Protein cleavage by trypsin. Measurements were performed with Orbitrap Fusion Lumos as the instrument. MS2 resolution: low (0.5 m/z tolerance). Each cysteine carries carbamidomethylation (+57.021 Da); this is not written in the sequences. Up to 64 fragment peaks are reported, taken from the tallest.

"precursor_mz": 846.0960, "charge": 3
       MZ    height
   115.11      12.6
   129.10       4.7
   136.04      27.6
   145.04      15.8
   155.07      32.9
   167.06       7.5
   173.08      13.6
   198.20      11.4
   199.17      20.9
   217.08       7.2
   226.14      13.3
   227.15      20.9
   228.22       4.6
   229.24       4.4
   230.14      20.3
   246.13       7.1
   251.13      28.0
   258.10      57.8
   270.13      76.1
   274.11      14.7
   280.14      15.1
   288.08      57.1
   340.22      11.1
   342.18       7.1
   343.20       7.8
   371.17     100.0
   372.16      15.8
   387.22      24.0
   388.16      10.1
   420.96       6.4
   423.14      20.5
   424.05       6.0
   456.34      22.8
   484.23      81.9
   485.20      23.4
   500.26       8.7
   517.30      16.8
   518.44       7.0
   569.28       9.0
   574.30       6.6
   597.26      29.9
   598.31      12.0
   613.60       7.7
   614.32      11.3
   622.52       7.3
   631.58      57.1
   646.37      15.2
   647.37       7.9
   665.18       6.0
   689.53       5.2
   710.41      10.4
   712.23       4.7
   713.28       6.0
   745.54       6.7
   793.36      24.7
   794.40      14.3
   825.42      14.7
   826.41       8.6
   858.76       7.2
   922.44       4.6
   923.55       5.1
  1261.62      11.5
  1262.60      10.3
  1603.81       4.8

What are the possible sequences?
{"ATDYPCLLILDPQNEFETLRK": "99%"}

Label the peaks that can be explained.
129.10  y1-H2O
136.04  Y immonium
145.04  a2
155.07  b2-H2O
173.08  b2
226.14  b4++
270.13  b3-H2O
288.08  b3
423.14  a4
500.26  y4-NH3
517.30  y4
518.44  y4 iso1
622.52  y10-H2O++
631.58  y10++
646.37  y5
647.37  y5 iso1
745.54  y12++
793.36  y6
794.40  y6 iso1
858.76  y14++
922.44  y7
1261.62  y10
1262.60  y10 iso1

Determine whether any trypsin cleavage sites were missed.
1 (after R20).

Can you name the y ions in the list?
y4, y5, y6, y7, y10, y12 and y14.

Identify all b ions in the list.
b2, b3 and b4.

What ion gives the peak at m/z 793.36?
The annotation at m/z 793.36 is y6, which stands for the last 6 residues (FETLRK), charge 1+.